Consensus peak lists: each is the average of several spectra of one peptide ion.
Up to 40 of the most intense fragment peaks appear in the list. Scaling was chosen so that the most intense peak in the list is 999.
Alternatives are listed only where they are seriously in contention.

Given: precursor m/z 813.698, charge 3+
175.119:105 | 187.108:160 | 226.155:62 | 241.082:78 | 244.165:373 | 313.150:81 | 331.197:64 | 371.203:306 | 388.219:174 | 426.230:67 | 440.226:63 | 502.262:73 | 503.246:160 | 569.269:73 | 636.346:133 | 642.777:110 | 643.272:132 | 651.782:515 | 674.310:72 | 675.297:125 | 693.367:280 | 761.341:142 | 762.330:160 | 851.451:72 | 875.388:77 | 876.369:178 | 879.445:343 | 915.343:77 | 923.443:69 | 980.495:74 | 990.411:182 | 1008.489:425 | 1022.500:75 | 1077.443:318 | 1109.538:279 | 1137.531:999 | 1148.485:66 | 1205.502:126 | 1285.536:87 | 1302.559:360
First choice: DVRPPAGWEEPGASNNSGDN(+0.98)GSPK
Confidence: high, 85%
Not ruled out: DVRPPAGWEEPGASNN(+0.98)SGDNGSPK - very low, 5%
Too few site-determining ions to place the modification firmly.
Formula: C101H151N31O40
Intensity explained: 89%
Backbone bonds with an ion: 17 of 23
Protein's organism: Escherichia coli
Stretches of unproven order: D1-R3, P4-A6, G18-D19, P23-K24
Peak identities (first sequence): 187.108 = a2; 226.155 = y2-H2O; 244.165 = y2; 313.150 = internal PGAS; 331.197 = y3; 371.203 = b3; 388.219 = y4; 440.226 = b8(2+); 503.246 = y5; 569.269 = b10(2+); 636.346 = b6; 642.777 = y14-H2O(2+); 643.272 = y14-NH3(2+); 651.782 = y14(2+); 675.297 = y7; 693.367 = b7; 762.330 = y8; 851.451 = a8; 876.369 = y9; 879.445 = b8; 980.495 = a9; 990.411 = y10; 1008.489 = b9; 1077.443 = y11; 1109.538 = a10; 1137.531 = b10; 1148.485 = y12; 1205.502 = y13; 1285.536 = y14-NH3; 1302.559 = y14

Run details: Taxon: Escherichia coli. Fragmentation by HCD.